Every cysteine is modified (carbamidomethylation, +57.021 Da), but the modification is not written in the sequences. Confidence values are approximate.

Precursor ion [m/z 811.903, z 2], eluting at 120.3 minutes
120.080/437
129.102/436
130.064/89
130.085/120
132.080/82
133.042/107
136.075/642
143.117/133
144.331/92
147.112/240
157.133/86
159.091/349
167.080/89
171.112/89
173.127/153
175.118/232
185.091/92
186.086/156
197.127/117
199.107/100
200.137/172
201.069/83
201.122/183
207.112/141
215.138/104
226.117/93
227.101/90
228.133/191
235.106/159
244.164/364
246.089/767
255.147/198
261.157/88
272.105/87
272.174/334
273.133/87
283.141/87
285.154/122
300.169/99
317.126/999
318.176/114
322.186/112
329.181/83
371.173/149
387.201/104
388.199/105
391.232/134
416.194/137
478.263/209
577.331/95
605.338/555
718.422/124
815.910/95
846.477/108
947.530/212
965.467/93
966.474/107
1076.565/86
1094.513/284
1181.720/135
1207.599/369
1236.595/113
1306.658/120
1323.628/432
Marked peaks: y1 = 147.11, y2 = 244.16, y3 = 391.23, y4 = 478.26, y5 = 577.33, y8 = 965.47, y9 = 1094.51, y10 = 1207.60, y11 = 1306.66, b2 = 246.09, b3 = 317.13, b4 = 416.19, y1-H2O = 129.10, y1-NH3 = 130.09, a4 = 388.20, NAV internal = 285.15, immonium F = 120.08, immonium C(cam) = 133.04, y8 13C = 966.47
Possible peptides: {"MNAVIEDCIVSFPK": 0.99}
Elemental formula: C71H115N17O22S2
Calculated monoisotopic mass: 1621.7844 Da

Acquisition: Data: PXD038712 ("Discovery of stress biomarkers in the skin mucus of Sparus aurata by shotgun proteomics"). Derived from Sparus aurata. Recorded for this sample: material: skin mucus; treatment: hypoxia. Peptides were generated by digestion with trypsin. Data acquired on Q Exactive.